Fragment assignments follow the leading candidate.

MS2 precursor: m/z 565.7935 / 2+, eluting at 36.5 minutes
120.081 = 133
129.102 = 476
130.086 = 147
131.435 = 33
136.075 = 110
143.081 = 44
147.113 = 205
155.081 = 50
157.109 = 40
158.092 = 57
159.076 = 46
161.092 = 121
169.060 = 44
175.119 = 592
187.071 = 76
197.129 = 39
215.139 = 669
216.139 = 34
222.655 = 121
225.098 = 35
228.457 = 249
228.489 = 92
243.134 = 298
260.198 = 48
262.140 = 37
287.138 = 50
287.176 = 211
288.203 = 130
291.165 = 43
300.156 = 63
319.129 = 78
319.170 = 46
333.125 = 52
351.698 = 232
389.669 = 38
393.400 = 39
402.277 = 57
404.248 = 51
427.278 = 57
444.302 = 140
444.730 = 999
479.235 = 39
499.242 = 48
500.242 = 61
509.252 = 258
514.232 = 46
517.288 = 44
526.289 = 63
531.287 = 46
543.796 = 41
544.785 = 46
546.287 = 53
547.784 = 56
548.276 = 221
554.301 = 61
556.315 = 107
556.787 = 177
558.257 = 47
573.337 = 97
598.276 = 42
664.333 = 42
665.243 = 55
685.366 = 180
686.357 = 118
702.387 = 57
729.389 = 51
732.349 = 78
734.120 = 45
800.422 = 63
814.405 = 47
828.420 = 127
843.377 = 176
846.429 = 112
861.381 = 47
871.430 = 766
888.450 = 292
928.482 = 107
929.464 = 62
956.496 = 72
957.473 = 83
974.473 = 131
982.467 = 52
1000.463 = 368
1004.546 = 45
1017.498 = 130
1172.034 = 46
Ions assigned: 175.12 y1; 288.20 y2; 444.30 y3; 573.34 y4; 287.18 y4 2+; 702.39 y5; 351.70 y5 2+; 888.45 y7; 444.73 y7 2+; 1017.50 y8; 509.25 y8 2+; 243.13 b2; 843.38 b7; 157.11 y1-H2O; 158.09 y1-NH3; 427.28 y3-NH3; 556.32 y4-NH3; 685.37 y5-NH3; 871.43 y7-NH3; 1000.46 y8-NH3; 500.24 y8-H2O 2+; 215.14 a2; 556.79 precursor-H2O 2+; 159.08 internal EG-CO; 169.06 internal EG-H2O; 187.07 internal EG
Match: LEEGEERLR, probability 0.70 / LEGEEERLR, probability 0.30
These differ by one swap of neighbours.
Neutral mass: 1129.572 Da

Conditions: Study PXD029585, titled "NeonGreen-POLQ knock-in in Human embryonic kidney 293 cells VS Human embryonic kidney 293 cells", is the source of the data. The origin of the sample is Homo sapiens. Recorded for this sample: strain: HEK-293T; material: nuclear extract; extract: mNeonGreen-Trap immunoprecipitation. For digestion, trypsin was used. Note that the data were acquired on Orbitrap Exploris 480 with HCD fragmentation.